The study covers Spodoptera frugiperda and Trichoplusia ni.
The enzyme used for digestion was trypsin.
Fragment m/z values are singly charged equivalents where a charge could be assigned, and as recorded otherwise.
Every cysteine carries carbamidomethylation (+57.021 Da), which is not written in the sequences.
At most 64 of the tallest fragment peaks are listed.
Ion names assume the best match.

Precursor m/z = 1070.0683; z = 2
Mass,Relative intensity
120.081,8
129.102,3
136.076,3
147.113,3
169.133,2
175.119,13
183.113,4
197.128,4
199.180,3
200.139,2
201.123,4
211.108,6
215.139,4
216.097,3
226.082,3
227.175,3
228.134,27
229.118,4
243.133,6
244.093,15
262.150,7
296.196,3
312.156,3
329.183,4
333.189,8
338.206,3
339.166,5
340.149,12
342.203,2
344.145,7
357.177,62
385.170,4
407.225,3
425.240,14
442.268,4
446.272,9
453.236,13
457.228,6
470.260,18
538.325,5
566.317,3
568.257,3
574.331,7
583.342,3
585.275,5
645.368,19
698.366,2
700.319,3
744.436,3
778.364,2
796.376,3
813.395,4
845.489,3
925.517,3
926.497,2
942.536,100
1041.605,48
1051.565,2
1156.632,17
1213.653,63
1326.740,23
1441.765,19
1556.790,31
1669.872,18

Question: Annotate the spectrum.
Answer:
  169.133 int(VP-CO)
  175.119 y1
  183.113 int(TV-H2O)
  197.128 int(VP)
  199.180 int(LL-CO)
  200.139 a2
  201.123 int(TV)
  211.108 b2-NH3
  215.139 int(EL-CO)
  216.097 int(NE-CO)
  226.082 int(NE-H2O)
  227.175 int(LL)
  228.134 b2
  229.118 int(LD)
  243.133 int(EL)
  244.093 int(NE)
  262.150 y2
  312.156 int(DVP)
  329.183 a3
  333.189 y3
  339.166 b3-H2O
  340.149 b3-NH3
  342.203 int(LLD)
  344.145 int(LDD)
  357.177 b3
  442.268 a4
  446.272 y4
  453.236 b4-NH3
  457.228 int(LLDD)
  470.260 b4
  566.317 b5-NH3
  574.331 y5
  583.342 b5
  645.368 y6
  698.366 b6
  744.436 y7
  796.376 b7-NH3
  813.395 b7
  845.489 y8
  925.517 y9-NH3
  942.536 y9
  1041.605 y10
  1156.632 y11
  1213.653 y12
  1326.740 y13
  1441.765 y14
  1556.790 y15
  1669.872 y16

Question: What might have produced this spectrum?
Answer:
  LNELLDDLGDVPTVAQLASR, 0.99